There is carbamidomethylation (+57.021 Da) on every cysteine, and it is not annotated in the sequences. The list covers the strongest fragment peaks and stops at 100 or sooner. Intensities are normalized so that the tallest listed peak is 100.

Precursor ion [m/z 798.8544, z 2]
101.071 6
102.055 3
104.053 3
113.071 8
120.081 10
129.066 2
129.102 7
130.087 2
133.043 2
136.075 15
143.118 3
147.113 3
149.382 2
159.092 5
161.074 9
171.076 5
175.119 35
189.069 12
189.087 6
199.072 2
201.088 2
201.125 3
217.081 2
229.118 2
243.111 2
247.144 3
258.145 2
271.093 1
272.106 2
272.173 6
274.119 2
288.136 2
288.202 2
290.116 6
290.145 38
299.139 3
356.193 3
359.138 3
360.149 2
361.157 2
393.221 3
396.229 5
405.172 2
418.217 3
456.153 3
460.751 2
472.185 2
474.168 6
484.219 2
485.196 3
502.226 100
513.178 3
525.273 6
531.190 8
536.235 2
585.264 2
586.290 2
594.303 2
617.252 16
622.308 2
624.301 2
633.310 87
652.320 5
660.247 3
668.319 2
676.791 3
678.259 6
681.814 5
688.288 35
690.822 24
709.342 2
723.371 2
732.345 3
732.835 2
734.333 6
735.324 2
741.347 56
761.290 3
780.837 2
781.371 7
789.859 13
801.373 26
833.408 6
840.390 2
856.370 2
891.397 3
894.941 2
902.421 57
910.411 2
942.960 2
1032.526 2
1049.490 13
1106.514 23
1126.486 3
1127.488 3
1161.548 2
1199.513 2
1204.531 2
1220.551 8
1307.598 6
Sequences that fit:
1. GMTSNGFTIADPDDR	99%
PTMs: none | Calculated mass: 1595.6886 Da | Error: +3.5 ppm | Share of listed intensity explained: 52% | Observed mass: 1595.694 Da | Stretches of unproven order: G1-M2
Explained peaks:
502.226: y4
902.421: y8
290.145: y2
688.288: y6
175.119: y1
801.373: y7
1106.514: y10
617.252: y5
1049.490: y9
189.069: b2
120.081: F immonium
161.074: a2
531.190: b6-NH3
1220.551: y11
290.116: b3
189.087: internal TS
678.259: b7-NH3
474.168: b5-NH3
171.076: internal TS-H2O
359.138: b4-H2O
891.397: b9-H2O
485.196: y4-NH3
104.053: M immonium
272.106: b3-H2O
484.219: y4-H2O
360.149: internal TSNG
405.172: y3

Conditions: Species: Homo sapiens. Conditions of this sample: material: colorectal tissue, microdissected cells (FFPE); clinical group: cancer. The peptide ions were fragmented by HCD.